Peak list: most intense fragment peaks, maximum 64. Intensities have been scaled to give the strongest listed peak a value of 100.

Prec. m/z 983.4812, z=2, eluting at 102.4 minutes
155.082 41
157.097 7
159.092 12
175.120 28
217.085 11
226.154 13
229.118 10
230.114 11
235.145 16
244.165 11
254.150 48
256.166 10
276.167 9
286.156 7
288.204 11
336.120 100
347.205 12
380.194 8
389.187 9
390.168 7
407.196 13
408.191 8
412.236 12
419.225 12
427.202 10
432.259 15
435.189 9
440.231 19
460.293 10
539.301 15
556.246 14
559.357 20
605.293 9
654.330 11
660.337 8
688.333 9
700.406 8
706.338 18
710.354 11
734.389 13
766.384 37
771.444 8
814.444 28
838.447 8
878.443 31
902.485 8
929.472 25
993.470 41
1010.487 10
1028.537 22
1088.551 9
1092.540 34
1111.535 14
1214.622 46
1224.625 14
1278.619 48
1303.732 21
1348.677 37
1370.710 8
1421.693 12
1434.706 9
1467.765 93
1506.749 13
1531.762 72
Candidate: GDYVPGVWVDGM(ox)DVLATR [90%]
Mods: oxidation on M12
Elemental formula: C87H132N22O28S
Calculated mass: 1964.9302 Da
Precursor mass error: +9.0 ppm
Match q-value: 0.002
Protein match: Pyruvate dehydrogenase E1 component subunit alpha (l(b002), A5JTL8)
Organism: Bombyx mori
Neutral mass: 1964.948 Da
Stretches of unproven order: G1-Y3, G6-V7, G11-D13
Ion assignments: 175.120: y1 +R, 276.167: y2 +T, 347.205: y3 +A, 460.293: y4 +L, 559.357: y5 +V, 878.443: y8 +GM(ox)D, 993.470: y9 +D, 1092.540: y10 +V, 1278.619: y11 +W, 1434.706: y13 +GV, 1531.762: y14 +P, 766.384: y14++, 336.120: b3 +GDY, 435.189: b4 +V, 688.333: b7 +PGV, 814.444: y8-CH4SO, 929.472: y9-CH4SO, 1028.537: y10-CH4SO, 1214.622: y11-CH4SO, 1370.710: y13-CH4SO, 1467.765: y14-CH4SO, 734.389: y14-CH4SO++, 407.196: a4, 660.337: a7, 254.150: internal-VPG, 440.231: internal-PGVW, 539.301: internal-PGVWV, 654.330: internal-PGVWVD, 159.092: W immonium

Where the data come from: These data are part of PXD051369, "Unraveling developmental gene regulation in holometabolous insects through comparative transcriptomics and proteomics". The sample was prepared from Bombyx mori. Conditions of this sample: material: whole animal; time: pupa, day 3 post-pupation; stage: pupa. The peptides result from digestion with trypsin. Note that the data were acquired on Orbitrap Exploris 480 with HCD fragmentation.